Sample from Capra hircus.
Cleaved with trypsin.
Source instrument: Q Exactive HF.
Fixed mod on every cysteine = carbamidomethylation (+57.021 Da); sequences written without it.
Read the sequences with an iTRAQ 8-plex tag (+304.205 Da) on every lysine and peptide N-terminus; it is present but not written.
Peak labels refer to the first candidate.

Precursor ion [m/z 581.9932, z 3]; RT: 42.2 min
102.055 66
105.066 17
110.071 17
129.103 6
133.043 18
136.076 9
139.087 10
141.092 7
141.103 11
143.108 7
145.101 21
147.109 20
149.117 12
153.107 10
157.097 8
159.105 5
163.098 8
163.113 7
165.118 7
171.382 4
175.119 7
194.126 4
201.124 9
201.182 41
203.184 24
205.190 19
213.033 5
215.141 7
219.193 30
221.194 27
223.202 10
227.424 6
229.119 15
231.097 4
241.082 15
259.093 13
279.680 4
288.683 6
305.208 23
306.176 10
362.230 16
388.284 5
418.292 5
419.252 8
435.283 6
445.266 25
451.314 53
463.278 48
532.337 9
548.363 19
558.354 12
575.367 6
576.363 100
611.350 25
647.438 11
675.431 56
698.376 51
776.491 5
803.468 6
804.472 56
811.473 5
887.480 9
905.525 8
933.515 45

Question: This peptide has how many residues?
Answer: 10 residues long.

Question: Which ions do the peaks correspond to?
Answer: 102.055 -> Imm-E; 133.043 -> Imm-C(cam); 201.124 -> int IS; 229.119 -> int VE; 305.208 -> whole tag; 306.176 -> y2(2+); 362.230 -> b1; 435.283 -> a2; 445.266 -> b2-18; 451.314 -> y1; 463.278 -> b2; 548.363 -> a3; 558.354 -> b3-18; 576.363 -> b3; 611.350 -> y2; 647.438 -> a4; 675.431 -> b4; 698.376 -> y3; 804.472 -> b5; 905.525 -> a6; 933.515 -> b6

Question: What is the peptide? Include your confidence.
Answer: GTLVEEISCK
Estimated confidence: 99%

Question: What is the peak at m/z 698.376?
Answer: At m/z 698.376 the ion is y3, which denotes the last 3 residues (SCK), charge 1+.